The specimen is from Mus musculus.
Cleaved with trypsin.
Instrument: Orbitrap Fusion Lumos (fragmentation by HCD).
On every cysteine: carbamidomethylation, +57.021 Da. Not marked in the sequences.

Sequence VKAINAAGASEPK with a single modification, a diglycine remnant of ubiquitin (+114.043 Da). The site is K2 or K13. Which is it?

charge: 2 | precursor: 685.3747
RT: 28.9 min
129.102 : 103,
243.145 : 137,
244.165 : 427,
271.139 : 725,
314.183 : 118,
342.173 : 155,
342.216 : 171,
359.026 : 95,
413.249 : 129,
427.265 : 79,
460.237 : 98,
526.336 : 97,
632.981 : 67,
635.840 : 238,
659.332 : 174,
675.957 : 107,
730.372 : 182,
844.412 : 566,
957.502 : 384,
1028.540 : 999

It is K2, and not K13, that fits y2 at 244.165, y10 at 957.502 and y11 at 1028.540. Assigned site K2: VK(gg)AINAAGASEPK.

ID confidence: 0.99
Labelled peaks: 244.17 = y2, 460.24 = y4, 659.33 = y7, 730.37 = y8, 844.41 = y9, 957.50 = y10, 1028.54 = y11, 635.84 = y12++, 342.22 = b2, 413.25 = b3, 526.34 = b4, 129.10 = y1-H2O, 271.14 = int(AAGA), 314.18 = int(K(gg)A), 427.27 = int(K(gg)AI)